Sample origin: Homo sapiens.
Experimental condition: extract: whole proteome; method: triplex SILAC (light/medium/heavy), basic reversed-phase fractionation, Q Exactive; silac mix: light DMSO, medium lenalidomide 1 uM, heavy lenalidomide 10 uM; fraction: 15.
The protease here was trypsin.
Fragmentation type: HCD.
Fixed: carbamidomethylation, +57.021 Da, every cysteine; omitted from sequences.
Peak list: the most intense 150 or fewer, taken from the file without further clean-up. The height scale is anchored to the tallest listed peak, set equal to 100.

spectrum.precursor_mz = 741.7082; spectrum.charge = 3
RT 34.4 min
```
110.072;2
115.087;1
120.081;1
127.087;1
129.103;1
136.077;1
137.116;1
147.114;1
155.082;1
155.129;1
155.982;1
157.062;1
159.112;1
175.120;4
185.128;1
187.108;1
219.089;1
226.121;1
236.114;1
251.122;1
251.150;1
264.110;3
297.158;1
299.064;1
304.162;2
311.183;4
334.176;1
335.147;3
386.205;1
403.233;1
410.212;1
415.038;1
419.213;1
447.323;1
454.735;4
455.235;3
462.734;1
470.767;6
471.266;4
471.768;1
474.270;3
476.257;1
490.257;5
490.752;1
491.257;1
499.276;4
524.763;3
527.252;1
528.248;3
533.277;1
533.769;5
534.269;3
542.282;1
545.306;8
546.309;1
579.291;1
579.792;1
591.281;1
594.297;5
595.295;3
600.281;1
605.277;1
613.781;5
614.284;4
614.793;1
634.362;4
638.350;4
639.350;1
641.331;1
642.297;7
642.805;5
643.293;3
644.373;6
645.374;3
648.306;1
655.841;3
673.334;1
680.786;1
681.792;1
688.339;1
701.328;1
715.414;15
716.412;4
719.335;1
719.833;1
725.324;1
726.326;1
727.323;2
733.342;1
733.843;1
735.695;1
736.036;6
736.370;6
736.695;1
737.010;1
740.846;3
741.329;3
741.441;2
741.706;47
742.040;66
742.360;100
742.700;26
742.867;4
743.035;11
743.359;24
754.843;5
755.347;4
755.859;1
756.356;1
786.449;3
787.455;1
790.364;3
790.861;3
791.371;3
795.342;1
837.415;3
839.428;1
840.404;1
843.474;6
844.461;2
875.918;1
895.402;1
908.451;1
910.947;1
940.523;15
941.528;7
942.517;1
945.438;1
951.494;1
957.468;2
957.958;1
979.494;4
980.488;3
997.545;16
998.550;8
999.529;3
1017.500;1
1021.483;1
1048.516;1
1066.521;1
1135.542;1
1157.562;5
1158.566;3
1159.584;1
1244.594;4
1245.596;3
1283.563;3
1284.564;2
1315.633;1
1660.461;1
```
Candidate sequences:
  PGRPADKDAASCGPGAAVAAVER | 0.99
Error: +7.4 ppm | Explained intensity: 55% | Source protein: Homeobox protein unc-4 homolog (UNCX, A6NJT0) | Species: Homo sapiens | Neutral mass: 2222.103 Da | Order not shown by the fragments: P1-G2, P4-D6, K7-D8
Identified fragments:
- 175.120: y1
- 304.162: y2
- 403.233: y3
- 474.270: y4
- 545.306: y5
- 644.373: y6
- 715.414: y7
- 786.449: y8
- 843.474: y9
- 940.523: y10
- 470.767: y10^2
- 997.545: y11
- 499.276: y11^2
- 1157.562: y12
- 579.291: y12^2
- 1244.594: y13
- 1315.633: y14
- 155.082: b2
- 311.183: b3
- 594.297: b6
- 837.415: b8
- 419.213: b8^2
- 908.451: b9
- 454.735: b9^2
- 979.494: b10
- 490.257: b10^2
- 1066.521: b11
- 533.769: b11^2
- 613.781: b12^2
- 1283.563: b13
- 642.297: b13^2
- 719.335: b15^2
- 754.843: b16^2
- 790.364: b17^2
- 910.947: b20^2
- 386.205: y3-NH3
- 410.212: b8-H2O^2
- 1048.516: b11-H2O
- 524.763: b11-H2O^2
- 605.277: b12-NH3^2
- 127.087: a2
- 735.695: precursor-H2O^3
- 736.036: precursor-NH3^3
- 741.706: precursor^3
- 226.121: internal PGA
- 297.158: internal PGAA
- 455.235: b9^2+i
- 471.266: y10^2+i
- 471.768: y10^2+2i
- 534.269: b11^2+i
- 546.309: y5+i
- 579.792: y12^2+i
- 614.284: b12^2+i
- 645.374: y6+i
- 716.412: y7+i
- 719.833: b15^2+i
- 736.370: precursor-NH3^3+i
- 742.040: precursor^3+i
- 755.347: b16^2+i
- 787.455: y8+i
- 790.861: b17^2+i
- 941.528: y10+i
- 998.550: y11+i
- 1158.566: y12+i
- 1245.596: y13+i
- 1284.564: b13+i